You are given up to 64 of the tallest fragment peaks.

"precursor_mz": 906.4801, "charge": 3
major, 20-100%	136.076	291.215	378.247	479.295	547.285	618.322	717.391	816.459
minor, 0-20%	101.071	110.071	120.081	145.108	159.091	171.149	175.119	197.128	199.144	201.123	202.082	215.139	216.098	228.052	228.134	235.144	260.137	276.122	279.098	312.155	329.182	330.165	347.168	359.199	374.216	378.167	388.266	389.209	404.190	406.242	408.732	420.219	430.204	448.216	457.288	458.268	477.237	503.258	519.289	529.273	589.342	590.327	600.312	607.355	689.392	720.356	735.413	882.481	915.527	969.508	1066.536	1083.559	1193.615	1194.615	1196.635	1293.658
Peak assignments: 291.215 (y1 +K(itraq4)); 378.247 (y2 +S); 479.295 (y3 +T); 607.355 (y4 +Q); 735.413 (y5 +Q); 882.481 (y6 +F); 969.508 (y7 +S); 1083.559 (y8 +N); 1196.635 (y9 +L); 260.137 (b1 +(itraq4)-D); 347.168 (b2 +S); 448.216 (b3 +T); 547.285 (b4 +V); 618.322 (b5 +A); 717.391 (b6 +V); 816.459 (b7 +V); 915.527 (b8 +V); 1193.615 (b10 +YD); 589.342 (y4-H2O); 590.327 (y4-NH3); 1066.536 (y8-NH3); 1293.658 (y10-NH3); 430.204 (b3-H2O); 529.273 (b4-H2O); 600.312 (b5-H2O); 420.219 (a3); 519.289 (a4); 689.392 (a6); 171.149 (int VV-CO); 197.128 (int IT-H2O); 199.144 (int VV); 201.123 (int TV); 202.082 (int NS); 215.139 (int IT); 216.098 (int TN); 228.134 (int NL); 279.098 (int YD); 312.155 (int DIT-H2O); 329.182 (int ITN); 330.165 (int DIT); 378.167 (int VYD); 404.190 (int FQQ); 477.237 (int VVYD); 101.071 (imm. Q); 120.081 (imm. F); 136.076 (imm. Y); 145.108 (whole tag); 1194.615 (b10 isotope)
What it could be: {"(itraq4)-DSTVAVVVYDITNLNSFQQTSK(itraq4)": 0.99}
Chemical formula: C114[13C]6H193N29[15N]2O40
Protein's organism: Mus musculus
Order taken from the database: Y9-D10, I11-N13

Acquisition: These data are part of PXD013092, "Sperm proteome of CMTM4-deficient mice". The sample was obtained from Mus musculus. Recorded for this sample: material: sperm; itraq mix: Cmtm4 knockout and wild type. Digest: trypsin. Acquisition was done on Q Exactive.